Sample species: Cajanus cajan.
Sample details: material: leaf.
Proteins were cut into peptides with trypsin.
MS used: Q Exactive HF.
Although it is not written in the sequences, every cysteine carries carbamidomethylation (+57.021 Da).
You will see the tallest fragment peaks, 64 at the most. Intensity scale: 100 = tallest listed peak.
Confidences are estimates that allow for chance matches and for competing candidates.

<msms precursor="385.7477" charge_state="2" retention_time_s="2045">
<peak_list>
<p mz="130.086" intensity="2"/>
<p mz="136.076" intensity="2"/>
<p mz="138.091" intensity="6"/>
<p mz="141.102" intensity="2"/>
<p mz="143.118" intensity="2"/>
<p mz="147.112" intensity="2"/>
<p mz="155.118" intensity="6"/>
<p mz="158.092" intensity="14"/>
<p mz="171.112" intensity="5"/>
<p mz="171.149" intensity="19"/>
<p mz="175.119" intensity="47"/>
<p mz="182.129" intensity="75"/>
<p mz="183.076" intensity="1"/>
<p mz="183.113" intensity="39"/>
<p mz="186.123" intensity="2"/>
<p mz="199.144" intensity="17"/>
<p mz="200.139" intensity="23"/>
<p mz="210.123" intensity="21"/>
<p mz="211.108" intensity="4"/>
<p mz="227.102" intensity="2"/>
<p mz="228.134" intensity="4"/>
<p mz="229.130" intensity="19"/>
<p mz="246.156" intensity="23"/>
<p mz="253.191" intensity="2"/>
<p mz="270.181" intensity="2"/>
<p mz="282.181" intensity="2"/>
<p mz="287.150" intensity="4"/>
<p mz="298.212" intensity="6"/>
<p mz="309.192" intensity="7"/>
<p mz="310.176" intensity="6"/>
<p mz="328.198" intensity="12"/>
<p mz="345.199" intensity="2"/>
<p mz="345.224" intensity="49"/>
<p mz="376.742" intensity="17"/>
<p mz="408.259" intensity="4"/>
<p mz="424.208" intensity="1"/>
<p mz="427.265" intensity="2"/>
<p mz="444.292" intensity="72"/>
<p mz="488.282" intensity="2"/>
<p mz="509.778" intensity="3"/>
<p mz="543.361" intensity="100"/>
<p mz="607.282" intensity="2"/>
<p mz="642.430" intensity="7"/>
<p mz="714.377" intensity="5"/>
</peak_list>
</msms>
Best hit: QVVVVAR, 0.99
Mods: none
Chemical formula: C34H63N11O9
Calculated mass: 769.4810 Da
Mass error: -0.2 ppm
Bond coverage: 6 of 6
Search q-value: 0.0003
Neutral mass: 769.481 Da
Residues the ladder does not order: none
Identified fragments:
* 143.118 = int(VA-CO)
* 158.092 = y1-NH3+
* 171.112 = int(VA)
* 171.149 = int(VV-CO)
* 175.119 = y1+
* 199.144 = int(VV)
* 200.139 = a2+
* 210.123 = b2-H2O+
* 211.108 = b2-NH3+
* 228.134 = b2+
* 229.130 = y2-NH3+
* 246.156 = y2+
* 270.181 = int(VVA)
* 298.212 = int(VVV)
* 309.192 = b3-H2O+
* 310.176 = b3-NH3+
* 328.198 = y3-NH3+
* 345.224 = y3+
* 376.742 = parent-H2O++
* 408.259 = b4-H2O+
* 427.265 = y4-NH3+
* 444.292 = y4+
* 543.361 = y5+
* 642.430 = y6+